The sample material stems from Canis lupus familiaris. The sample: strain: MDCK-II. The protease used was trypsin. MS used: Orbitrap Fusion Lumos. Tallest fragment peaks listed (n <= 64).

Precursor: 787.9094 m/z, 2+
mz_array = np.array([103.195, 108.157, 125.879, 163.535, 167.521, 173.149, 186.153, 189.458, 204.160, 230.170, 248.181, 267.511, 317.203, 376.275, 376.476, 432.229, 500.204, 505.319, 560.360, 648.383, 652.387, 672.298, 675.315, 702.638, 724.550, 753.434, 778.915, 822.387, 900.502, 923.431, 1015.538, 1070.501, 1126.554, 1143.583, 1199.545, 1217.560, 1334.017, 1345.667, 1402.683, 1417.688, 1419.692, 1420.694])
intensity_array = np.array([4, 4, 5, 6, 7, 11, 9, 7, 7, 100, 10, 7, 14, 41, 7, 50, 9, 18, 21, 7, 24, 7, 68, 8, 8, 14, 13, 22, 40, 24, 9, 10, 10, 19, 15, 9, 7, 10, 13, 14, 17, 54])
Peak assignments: 376.275: y1+; 505.319: y2+; 652.387: y3+; 753.434: y4+; 900.502: y5+; 1015.538: y6+; 1143.583: y7+; 317.203: b1+; 432.229: b2+; 675.315: b4+; 822.387: b5+; 923.431: b6+; 1070.501: b7+; 1199.545: b8+; 1126.554: y7-NH3+; 230.170: tag ion
Shortlist:
#1 (+229.16)-SDQDFTFEK(+229.16), 0.99
Mods: a TMT 6/10/11-plex tag on the N-terminus and a TMT 6/10/11-plex tag on K9; Chemical formula: C65[13C]8H109N13[15N]2O23; Matched intensity: 63%; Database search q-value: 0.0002; Protein match: N-acetylgalactosamine kinase (GALK2, A0A8C0MLJ8); Protein positions: 432-440; Precursor neutral mass: 1573.804 Da